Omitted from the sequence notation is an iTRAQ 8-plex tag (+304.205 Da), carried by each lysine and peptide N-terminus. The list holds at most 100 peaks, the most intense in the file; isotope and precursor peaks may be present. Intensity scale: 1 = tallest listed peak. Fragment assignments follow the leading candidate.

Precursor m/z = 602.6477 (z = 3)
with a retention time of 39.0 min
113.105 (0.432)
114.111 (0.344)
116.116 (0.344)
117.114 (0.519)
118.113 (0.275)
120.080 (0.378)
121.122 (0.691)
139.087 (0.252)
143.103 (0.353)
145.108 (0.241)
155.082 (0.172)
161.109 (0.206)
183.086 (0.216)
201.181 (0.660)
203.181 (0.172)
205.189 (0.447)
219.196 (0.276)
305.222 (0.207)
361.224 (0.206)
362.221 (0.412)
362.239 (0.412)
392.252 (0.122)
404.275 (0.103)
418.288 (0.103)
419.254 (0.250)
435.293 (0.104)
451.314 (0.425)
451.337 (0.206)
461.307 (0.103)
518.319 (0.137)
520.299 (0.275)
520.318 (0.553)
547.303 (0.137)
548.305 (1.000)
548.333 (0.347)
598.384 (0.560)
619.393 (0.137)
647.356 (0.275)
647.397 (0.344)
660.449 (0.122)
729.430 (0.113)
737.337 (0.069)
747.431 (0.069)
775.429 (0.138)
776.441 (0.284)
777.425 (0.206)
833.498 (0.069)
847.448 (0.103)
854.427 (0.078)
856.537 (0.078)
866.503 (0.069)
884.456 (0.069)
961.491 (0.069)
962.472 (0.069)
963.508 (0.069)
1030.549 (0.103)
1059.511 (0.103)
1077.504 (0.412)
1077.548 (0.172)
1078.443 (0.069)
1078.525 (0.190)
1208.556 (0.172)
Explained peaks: 451.31 -> y1 +K, 598.38 -> y2 +F, 729.43 -> y3 +M, 1030.55 -> y6 +ADD, 362.24 -> b1 +G, 548.31 -> b2 +W, 647.40 -> b3 +V, 776.44 -> b4 +E, 847.45 -> b5 +A, 962.47 -> b6 +D, 1077.50 -> b7 +D, 1208.56 -> b8 +M, 1059.51 -> b7-H2O, 520.32 -> a2, 619.39 -> a3, 113.11 -> reporter, 114.11 -> reporter, 116.12 -> reporter, 117.11 -> reporter, 118.11 -> reporter, 121.12 -> reporter, 1078.53 -> b7 M+1
Call: GWVEADDMFK
Est. probability: 99%
Modified residues: only the fixed ones
Monoisotopic mass: 1804.9279 Da
Intensity explained: 50%
From protein: Uncharacterized protein (TEU_05490, A0A097QTP2)
Location: 217-226
Order not shown by the fragments: none

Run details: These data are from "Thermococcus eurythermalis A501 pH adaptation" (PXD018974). The sample material stems from Thermococcus eurythermalis. Conditions of this sample: strain: A501; material: cells; medium: Thermococcales rich medium; time: mid-exponential phase; mixed conditions: pH 4, pH 7 (control), pH 9; genome: CP008887-CP008888. The protease used was trypsin. Tandem mass spectra were obtained on TripleTOF 5600.